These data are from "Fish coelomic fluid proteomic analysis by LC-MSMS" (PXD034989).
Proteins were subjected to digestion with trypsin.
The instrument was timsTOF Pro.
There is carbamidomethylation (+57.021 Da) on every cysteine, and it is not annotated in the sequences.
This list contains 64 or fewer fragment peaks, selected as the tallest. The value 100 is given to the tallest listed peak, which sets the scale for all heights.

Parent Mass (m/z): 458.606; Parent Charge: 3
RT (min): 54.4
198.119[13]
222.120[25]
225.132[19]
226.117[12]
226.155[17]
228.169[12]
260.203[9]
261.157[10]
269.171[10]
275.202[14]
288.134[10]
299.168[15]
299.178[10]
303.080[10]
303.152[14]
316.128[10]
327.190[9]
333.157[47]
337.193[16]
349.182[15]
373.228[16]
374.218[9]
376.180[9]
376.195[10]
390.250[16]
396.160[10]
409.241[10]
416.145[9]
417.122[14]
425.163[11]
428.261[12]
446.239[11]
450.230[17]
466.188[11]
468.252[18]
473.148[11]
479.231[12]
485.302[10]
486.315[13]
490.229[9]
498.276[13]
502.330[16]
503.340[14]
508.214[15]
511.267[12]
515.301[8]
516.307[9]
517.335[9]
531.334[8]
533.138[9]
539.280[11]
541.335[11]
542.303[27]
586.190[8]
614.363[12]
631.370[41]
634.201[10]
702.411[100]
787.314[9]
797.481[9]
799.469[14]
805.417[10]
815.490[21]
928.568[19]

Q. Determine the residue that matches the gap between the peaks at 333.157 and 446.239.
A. The step is 113.082; leucine or isoleucine (L/I) has residue mass 113.084 and matches it.

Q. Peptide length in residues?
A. It contains 12 residues.

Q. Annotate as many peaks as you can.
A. y2 275.202, int(GQI) 299.168, b3-17 316.128, b3 333.157, b4 446.239, y4-17 485.302, y4 502.330, b5-17 542.303, b11^2 614.363, y5 631.370, y6 702.411, y7-18 797.481, y7 815.490, y8 928.568

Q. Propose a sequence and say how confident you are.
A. FGQILIAEINKK
Posterior probability: 99%

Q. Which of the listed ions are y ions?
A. y2, y4, y5, y6, y7 and y8.

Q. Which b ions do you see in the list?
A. b3, b4 and b11.

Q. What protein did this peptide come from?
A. Uncharacterized protein LOC122144840 (LOC122144840, A0A9Q9Y2G6, Cyprinus carpio), residues 181 to 192 (not unique: other genes encoding it, 3).